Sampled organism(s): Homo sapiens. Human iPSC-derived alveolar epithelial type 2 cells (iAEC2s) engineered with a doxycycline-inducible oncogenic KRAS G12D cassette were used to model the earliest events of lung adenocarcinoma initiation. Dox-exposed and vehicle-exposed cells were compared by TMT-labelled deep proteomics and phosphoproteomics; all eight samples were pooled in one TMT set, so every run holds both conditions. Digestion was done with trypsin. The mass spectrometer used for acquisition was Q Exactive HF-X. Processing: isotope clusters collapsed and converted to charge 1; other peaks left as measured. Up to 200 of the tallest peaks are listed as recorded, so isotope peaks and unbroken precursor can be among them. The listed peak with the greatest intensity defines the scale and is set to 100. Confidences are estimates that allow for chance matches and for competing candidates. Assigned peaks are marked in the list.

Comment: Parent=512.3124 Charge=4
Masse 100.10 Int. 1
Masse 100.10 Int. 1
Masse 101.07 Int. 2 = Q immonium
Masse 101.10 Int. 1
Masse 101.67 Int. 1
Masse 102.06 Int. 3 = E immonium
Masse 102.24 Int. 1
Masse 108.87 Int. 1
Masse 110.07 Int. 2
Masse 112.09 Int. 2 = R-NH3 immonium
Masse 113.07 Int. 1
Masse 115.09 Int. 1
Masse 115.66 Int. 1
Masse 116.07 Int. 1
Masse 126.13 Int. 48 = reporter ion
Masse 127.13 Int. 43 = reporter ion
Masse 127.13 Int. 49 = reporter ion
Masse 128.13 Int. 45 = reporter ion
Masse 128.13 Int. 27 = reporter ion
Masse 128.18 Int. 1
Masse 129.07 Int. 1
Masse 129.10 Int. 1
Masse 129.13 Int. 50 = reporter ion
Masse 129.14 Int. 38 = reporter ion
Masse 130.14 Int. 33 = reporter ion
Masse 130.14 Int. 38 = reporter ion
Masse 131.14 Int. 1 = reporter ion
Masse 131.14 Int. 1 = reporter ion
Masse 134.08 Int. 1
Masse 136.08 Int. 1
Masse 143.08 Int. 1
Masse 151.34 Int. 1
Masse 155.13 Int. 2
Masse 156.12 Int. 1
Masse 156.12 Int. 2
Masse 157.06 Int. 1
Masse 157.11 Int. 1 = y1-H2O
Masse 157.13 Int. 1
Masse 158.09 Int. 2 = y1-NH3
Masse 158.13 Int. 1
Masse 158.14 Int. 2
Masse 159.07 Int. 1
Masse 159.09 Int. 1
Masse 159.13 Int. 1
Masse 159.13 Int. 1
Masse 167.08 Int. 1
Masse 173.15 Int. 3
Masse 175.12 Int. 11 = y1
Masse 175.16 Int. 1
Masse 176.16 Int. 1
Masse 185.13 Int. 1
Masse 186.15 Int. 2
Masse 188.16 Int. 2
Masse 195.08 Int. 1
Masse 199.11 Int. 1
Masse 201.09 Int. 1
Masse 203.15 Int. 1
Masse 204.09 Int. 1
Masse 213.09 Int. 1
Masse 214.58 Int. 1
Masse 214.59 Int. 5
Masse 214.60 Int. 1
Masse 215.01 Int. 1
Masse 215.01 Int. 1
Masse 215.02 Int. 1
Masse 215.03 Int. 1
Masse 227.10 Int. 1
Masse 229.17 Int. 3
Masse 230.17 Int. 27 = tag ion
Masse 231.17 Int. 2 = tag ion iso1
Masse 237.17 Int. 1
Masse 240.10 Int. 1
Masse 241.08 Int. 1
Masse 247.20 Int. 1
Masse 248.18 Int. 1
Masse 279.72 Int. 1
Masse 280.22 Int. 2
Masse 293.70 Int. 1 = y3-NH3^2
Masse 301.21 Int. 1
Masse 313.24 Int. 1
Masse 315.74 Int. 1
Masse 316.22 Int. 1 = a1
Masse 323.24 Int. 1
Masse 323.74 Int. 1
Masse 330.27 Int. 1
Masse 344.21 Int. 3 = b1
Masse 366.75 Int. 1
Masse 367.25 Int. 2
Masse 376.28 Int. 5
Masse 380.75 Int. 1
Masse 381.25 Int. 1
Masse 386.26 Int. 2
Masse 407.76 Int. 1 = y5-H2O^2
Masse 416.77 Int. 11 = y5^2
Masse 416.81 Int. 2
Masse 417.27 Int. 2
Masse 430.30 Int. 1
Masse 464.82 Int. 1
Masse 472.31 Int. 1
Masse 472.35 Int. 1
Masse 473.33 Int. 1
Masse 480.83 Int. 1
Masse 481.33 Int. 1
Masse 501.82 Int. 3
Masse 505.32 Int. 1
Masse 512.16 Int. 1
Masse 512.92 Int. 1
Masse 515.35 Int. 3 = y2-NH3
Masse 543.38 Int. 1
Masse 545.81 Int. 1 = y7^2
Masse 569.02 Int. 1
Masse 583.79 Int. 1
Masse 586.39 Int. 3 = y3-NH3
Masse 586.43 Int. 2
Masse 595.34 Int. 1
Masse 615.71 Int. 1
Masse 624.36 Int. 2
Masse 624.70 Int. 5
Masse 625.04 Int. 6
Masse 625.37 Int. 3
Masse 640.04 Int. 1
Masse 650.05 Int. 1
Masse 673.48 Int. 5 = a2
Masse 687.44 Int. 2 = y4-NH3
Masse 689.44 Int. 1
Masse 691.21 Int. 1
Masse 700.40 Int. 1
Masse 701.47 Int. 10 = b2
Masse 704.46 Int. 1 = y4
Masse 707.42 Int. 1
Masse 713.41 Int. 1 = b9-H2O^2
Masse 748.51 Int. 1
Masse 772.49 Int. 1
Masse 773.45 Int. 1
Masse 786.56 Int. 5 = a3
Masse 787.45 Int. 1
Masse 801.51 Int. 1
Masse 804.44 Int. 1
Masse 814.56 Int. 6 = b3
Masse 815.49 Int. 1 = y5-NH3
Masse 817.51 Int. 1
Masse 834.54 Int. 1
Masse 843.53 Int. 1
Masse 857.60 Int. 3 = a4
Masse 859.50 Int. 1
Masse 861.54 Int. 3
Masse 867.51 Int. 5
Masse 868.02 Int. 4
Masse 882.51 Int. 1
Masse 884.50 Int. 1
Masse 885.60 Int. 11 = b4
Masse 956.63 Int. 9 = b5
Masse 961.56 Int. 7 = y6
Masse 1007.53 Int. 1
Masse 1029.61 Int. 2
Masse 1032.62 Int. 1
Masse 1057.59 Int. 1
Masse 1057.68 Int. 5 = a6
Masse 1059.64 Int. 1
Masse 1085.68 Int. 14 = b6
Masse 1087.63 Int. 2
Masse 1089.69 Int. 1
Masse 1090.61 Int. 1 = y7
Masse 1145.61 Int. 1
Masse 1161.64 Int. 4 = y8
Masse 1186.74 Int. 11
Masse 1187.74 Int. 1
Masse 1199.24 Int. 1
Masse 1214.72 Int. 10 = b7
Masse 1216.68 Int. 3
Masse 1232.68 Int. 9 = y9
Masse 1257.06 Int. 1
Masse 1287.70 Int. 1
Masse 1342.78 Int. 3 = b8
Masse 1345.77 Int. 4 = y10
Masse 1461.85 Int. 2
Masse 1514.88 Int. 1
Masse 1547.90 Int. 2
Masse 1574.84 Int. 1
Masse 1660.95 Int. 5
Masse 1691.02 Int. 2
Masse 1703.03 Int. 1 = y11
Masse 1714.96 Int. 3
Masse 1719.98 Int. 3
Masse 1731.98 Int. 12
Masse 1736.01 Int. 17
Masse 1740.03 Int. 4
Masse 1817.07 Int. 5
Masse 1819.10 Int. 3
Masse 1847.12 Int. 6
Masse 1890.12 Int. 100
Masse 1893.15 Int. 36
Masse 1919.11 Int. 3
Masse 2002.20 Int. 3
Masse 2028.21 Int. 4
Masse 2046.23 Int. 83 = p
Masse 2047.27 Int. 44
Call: [+229.1629]-NK[+229.1629]IAAEEQTAK[+229.1629]R
Estimated confidence: confident, 99%
Mods: a TMT 6/10/11-plex tag on the N-terminus, a TMT 6/10/11-plex tag on K2 and a TMT 6/10/11-plex tag on K11
Chemical formula: C80[13C]12H159N22[15N]3O26
Calculated monoisotopic mass: 2045.2202 Da
Error: +0.2 ppm
Backbone bonds with an ion: 9 of 11
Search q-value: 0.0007
Species: Homo sapiens
Observed mass: 2045.220 Da
Order not shown by the fragments: T9-K11